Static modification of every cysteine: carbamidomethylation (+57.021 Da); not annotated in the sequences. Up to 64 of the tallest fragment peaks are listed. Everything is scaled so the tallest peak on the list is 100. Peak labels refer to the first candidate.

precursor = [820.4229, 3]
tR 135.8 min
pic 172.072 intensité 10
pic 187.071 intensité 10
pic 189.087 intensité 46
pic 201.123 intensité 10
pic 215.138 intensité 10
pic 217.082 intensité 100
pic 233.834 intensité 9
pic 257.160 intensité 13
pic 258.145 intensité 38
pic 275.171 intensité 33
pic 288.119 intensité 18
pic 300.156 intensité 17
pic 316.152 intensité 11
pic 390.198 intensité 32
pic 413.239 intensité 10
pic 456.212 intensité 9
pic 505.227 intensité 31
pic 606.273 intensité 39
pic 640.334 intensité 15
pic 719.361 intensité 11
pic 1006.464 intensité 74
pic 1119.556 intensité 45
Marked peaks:
275.171 y2 +QK
390.198 y3 +D
505.227 y4 +D
606.273 y5 +T
719.361 y6 +L
1006.464 y9 +GET
1119.556 y10 +I
217.082 b2 +SE
316.152 b3 +V
257.160 y2-H2O
258.145 y2-NH3
456.212 b5-H2O
640.334 b7-H2O
189.087 a2
172.072 internal GN
187.071 internal GE
215.138 internal TL
288.119 internal GET
300.156 internal ALD
413.239 internal LALD
Top hit: SEVGTLALDLAGNVIGETLTDDQK, probability 90%
Modifications: none; Molecular formula: C104H175N27O41; Calculated monoisotopic mass: 2458.2439 Da; Mass error: +1.2 ppm; Share of listed intensity explained: 97%; Bond coverage: 9 of 23; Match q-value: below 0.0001; Order taken from the database: S1-E2, G4-V14, G16-T18, Q23-K24

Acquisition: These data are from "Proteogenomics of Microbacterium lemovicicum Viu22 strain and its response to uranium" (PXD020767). Organism of origin: Microbacterium sp. LEw-1055. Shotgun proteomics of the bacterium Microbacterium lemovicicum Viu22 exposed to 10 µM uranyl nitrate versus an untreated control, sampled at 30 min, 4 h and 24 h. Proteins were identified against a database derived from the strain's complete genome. Sample conditions: strain: Viu22. Peptides were produced with trypsin as the protease. What were the spectra measured on? Q Exactive HF.